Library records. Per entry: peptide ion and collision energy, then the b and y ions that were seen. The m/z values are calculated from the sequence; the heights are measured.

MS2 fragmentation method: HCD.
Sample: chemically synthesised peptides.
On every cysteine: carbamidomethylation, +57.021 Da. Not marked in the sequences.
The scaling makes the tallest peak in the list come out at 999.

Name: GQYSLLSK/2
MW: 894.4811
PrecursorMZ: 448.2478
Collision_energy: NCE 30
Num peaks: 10
147.113 251 y1
186.087 645 b2
234.145 369 y2
274.176 17 y5++
347.229 269 y3
349.151 34 b3
355.708 29 y6++
460.313 125 y4
547.345 446 y5
710.408 999 y6

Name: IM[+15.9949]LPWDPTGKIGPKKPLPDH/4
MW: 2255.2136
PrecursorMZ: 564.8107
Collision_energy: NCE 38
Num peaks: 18
156.077 999 y1
261.127 177 b2
271.104 45 y2
289.650 17 y5++
368.156 207 y3
374.211 48 b3
481.241 18 y4
495.624 17 y14+++
551.324 18 y10++
578.293 82 y5
578.297 82 b10++
628.344 13 y17+++
643.883 21 y12++
694.406 30 y13++
706.388 26 y6
742.933 71 y14++
988.557 36 y9
1101.641 15 y10

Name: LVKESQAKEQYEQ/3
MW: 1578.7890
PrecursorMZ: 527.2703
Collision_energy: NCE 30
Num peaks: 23
147.076 999 y1
213.160 179 b2
276.119 61 y2
341.255 26 b3
343.198 11 b6++
378.716 6 b7++
439.182 20 y3
442.764 11 b8++
470.297 83 b4
507.285 29 b9++
557.329 55 b5
571.314 270 b10++
652.846 207 b11++
684.326 50 y11++
685.388 57 b6
717.367 150 b12++
733.860 23 y12++
756.425 105 b7
824.378 17 y6
884.520 24 b8
895.416 15 y7
1013.563 23 b9
1141.621 18 b10

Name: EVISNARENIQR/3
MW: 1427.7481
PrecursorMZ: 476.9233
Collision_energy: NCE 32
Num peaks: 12
175.119 85 y1
229.118 31 b2
303.178 15 y2
408.228 18 y6++
416.262 8 y3
443.746 71 y7++
500.768 150 y8++
544.284 999 y9++
600.826 607 y10++
650.360 31 y11++
659.347 30 y5
899.458 5 b8

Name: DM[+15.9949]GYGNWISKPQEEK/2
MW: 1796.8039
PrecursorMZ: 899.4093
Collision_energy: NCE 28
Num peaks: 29
147.113 75 y1
263.070 190 b2
276.155 138 y2
320.091 239 b3
405.198 87 y3
483.154 64 b4
533.257 28 y4
540.176 38 b5
572.803 11 y9++
629.825 9 y10++
630.309 999 y5
654.219 59 b6
658.336 67 y11++
739.867 62 y12++
758.404 183 y6
768.378 168 y13++
840.298 141 b7
841.896 154 y14++
845.436 539 y7
953.382 50 b8
958.520 326 y8
1040.414 21 b9
1144.600 150 y9
1168.509 11 b10
1258.643 61 y10
1315.664 175 y11
1478.727 23 y12
1522.663 21 b13
1535.749 48 y13

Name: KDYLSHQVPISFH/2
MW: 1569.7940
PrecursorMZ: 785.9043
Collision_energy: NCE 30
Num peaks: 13
156.077 999 y1
303.145 196 y2
390.177 212 y3
600.314 450 y5
664.343 114 y11++
699.382 109 y6
721.857 143 y12++
744.367 93 b6
872.426 96 b7
964.500 75 y8
971.495 348 b8
1051.532 79 y9
1181.631 93 b10

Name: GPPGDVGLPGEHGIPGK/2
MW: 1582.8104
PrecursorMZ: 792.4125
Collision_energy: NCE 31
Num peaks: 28
147.113 73 y1
155.081 494 b2
204.134 147 y2
252.134 130 b3
301.187 999 y3
309.156 46 b4
414.271 24 y4
424.183 164 b5
471.293 62 y5
523.251 154 b6
557.270 42 b12++
608.352 106 y6
693.357 174 b8
715.375 74 y15++
763.902 99 y16++
794.416 31 y8
891.468 608 y9
976.473 32 b11
1004.552 59 y10
1061.574 265 y11
1113.532 73 b12
1160.642 188 y12
1170.554 69 b13
1275.669 45 y13
1283.638 377 b14
1332.691 80 y14
1429.743 649 y15
1437.712 23 b16

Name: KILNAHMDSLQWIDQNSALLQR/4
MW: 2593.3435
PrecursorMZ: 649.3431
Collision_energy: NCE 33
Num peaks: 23
175.119 436 y1
242.186 54 b2
303.178 222 y2
339.208 150 b6++
416.262 483 y3
462.242 56 b8++
505.758 256 b9++
529.346 467 y4
562.300 267 b10++
600.383 497 y5
626.329 999 b11++
677.409 72 b6
687.415 563 y6
719.369 336 b12++
775.911 90 b13++
785.062 47 y20+++
801.458 437 y7
833.424 55 b14++
923.477 88 b8
929.516 130 y8
1044.543 480 y9
1123.593 155 b10
1251.651 157 b11

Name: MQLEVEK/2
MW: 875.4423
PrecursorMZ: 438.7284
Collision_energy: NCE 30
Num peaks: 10
147.113 241 y1
260.106 418 b2
276.155 259 y2
373.190 42 b3
375.224 359 y3
502.233 32 b4
504.266 232 y4
601.301 8 b5
617.350 999 y5
745.409 408 y6

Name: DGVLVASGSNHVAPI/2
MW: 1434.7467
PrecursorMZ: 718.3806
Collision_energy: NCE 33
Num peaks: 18
132.102 6 y1
173.056 65 b2
229.155 847 y2
272.124 999 b3
300.192 47 y3
385.208 393 b4
484.277 72 b5
536.319 34 y5
555.314 27 b6
737.394 11 y7
794.416 51 y8
881.448 117 y9
952.485 277 y10
1037.501 88 b11
1051.553 121 y11
1136.569 96 b12
1164.637 51 y12
1207.607 178 b13

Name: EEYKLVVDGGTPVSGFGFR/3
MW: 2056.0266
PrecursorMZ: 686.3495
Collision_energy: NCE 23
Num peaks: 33
175.119 14 y1
259.092 28 b2
322.187 7 y2
335.669 5 y6++
379.209 27 y3
422.156 5 b3
431.239 5 b7++
433.730 999 y8++
484.253 45 y9++
488.753 5 b8++
517.264 7 b9++
526.277 26 y4
545.774 29 b10++
583.299 113 y5
596.298 91 b11++
644.825 13 b12++
648.323 20 y13++
663.335 15 b5
670.331 273 y6
694.359 15 b13++
737.875 7 b14++
762.403 39 b6
769.399 65 y7
861.472 36 b7
866.452 505 y8
899.978 13 y17++
967.500 10 y9
976.499 20 b8
1033.520 10 b9
1081.542 7 y11
1090.542 46 b10
1191.589 140 b11
1196.569 8 y12

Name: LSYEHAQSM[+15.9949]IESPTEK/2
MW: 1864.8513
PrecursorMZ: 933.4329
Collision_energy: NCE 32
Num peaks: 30
147.113 201 y1
201.123 52 b2
276.155 254 y2
364.187 55 b3
377.203 125 y3
474.256 999 y4
493.229 90 b4
532.229 60 b9++
561.288 725 y5
630.288 443 b5
687.322 438 y12++
690.330 251 y6
701.325 552 b6
751.843 108 y13++
803.415 191 y7
829.384 343 b7
833.375 162 y14++
876.891 122 y15++
916.416 151 b8
950.450 90 y8
1037.482 248 y9
1063.451 155 b9
1165.541 238 y10
1176.535 172 b10
1236.578 368 y11
1305.578 251 b11
1373.637 173 y12
1392.610 190 b12
1590.710 46 b14
1719.753 41 b15

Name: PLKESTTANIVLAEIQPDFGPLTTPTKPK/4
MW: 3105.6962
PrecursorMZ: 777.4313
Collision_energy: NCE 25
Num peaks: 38
147.113 21 y1
211.144 36 b2
244.166 99 y2
339.239 17 b3
414.727 11 b8++
471.748 366 b9++
491.800 15 y9++
528.290 852 b10++
547.307 24 y15+++
555.314 142 b5
577.824 615 b11++
593.845 72 y11++
634.366 270 b12++
651.359 20 y12++
651.695 117 y18+++
656.361 32 b6
669.885 151 b13++
671.409 41 y6
684.717 66 y19+++
699.885 995 y13++
734.406 245 b14++
763.914 346 y14++
790.948 38 b15++
820.456 397 y15++
828.446 75 b8
854.978 39 b16++
884.978 482 y16++
920.496 869 y17++
942.489 241 b9
977.038 999 y18++
982.593 43 y9
1026.572 308 y19++
1039.615 53 y10
1055.573 207 b10
1083.115 36 y20++
1154.642 123 b11
1186.683 42 y11
1398.763 157 y13

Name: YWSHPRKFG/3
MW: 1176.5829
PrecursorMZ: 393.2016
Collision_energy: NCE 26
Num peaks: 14
223.108 26 y2
254.156 19 y4++
287.624 7 b4++
302.682 71 y5++
350.150 44 b2
351.203 18 y3
371.211 358 y6++
414.727 885 y7++
478.248 6 b7++
507.304 15 y4
507.767 999 y8++
604.357 932 y5
741.415 88 y6
828.448 68 y7